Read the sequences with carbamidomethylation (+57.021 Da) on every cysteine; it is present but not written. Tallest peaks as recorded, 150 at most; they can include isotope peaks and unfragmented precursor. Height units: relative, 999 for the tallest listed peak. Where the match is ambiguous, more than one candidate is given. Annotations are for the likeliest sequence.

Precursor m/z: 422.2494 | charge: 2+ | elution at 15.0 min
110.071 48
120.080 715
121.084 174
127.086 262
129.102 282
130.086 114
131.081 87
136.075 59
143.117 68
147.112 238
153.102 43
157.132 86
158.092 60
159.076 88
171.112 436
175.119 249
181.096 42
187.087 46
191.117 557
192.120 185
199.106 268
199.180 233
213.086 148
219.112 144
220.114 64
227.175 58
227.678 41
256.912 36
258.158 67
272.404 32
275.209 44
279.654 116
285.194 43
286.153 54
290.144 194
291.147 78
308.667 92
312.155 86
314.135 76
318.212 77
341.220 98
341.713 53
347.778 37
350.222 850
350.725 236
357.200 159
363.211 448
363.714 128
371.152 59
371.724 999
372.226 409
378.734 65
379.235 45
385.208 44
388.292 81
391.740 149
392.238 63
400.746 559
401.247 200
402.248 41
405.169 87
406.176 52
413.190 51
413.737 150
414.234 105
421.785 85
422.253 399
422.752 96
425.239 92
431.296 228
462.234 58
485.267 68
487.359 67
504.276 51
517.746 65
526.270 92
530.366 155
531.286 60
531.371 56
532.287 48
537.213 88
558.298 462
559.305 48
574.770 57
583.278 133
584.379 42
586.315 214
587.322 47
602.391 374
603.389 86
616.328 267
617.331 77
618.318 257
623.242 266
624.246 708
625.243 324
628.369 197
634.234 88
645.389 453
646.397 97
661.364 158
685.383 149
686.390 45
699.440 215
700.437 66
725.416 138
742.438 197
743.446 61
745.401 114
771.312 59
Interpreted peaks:
- 147.112: y1 +K
- 318.212: y2 +K[+43.0058]
- 431.296: y3 +L
- 530.366: y4 +V
- 645.389: y5 +D
- 742.438: y6 +P
- 371.724: y6++
- 199.106: b2 +TP
- 314.135: b3 +D
- 129.102: y1-H2O
- 130.086: y1-NH3
- 628.369: y5-NH3
- 725.416: y6-NH3
- 363.211: y6-NH3++
- 181.096: b2-H2O
- 171.112: a2
- 413.737: parent-NH3++
- 312.155: PDV internal
- 425.239: PDVL internal
- 363.714: y6-NH3++ M+1
- 372.226: y6++ M+1
- 414.234: parent-NH3++ M+1
- 531.371: y4 M+1
- 646.397: y5 M+1
- 743.446: y6 M+1
Candidate: TPDVLK[+43.0058]K (0.90)
Mods: carbamylation on K6
Calculated monoisotopic mass: 842.4862 Da
Mass error: -2.3 ppm
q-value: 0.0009
Protein: Stress-induced-phosphoprotein 1 (STIP1, P31948)
Measured neutral mass: 842.484 Da
Residues the ladder does not order: none

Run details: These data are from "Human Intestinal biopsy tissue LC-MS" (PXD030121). The biological material was derived from Homo sapiens. Conditions of this sample: material: colon biopsy tissue; clinical group: severe ulcerative colitis; treatment: none (no infliximab history). Proteolytic enzyme: trypsin. Acquisition: HCD on Orbitrap Exploris 480.